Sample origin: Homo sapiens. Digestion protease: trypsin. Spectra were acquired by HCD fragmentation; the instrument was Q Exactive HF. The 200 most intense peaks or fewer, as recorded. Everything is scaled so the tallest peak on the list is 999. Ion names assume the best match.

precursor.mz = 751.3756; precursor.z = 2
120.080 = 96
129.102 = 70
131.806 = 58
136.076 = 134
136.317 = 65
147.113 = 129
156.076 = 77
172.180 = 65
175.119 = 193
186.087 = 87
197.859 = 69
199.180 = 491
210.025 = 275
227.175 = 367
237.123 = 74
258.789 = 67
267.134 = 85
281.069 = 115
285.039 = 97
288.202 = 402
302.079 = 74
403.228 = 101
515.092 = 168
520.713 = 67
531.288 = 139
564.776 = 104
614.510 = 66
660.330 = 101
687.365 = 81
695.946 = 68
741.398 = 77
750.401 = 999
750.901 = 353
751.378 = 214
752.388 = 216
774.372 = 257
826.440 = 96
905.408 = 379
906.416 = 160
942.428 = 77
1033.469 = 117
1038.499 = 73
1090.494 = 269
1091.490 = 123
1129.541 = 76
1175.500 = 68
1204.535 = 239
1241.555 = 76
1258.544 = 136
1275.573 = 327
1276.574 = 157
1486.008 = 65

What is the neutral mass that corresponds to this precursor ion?
1500.737 Da, i.e. (m/z − 1.00728) × 2.

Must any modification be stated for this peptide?
None.

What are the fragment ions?
175.119	y1
288.202	y2
403.228	y3
531.288	y4
660.330	y5
774.372	y6
905.408	y7
1033.469	y8
1090.494	y9
1204.535	y10
1275.573	y11
227.175	b2
1258.544	y11-NH3
199.180	a2
751.378	p^2
186.087	internal AN
906.416	y7 iso1
1091.490	y9 iso1
1276.574	y11 iso1

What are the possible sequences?
1) ILANGQMNEQDIR (99%)

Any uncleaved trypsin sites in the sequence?
No missed cleavages.

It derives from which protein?
Dual specificity mitogen-activated protein kinase kinase 5 (MAP2K5, Q13163), residues 155 to 167.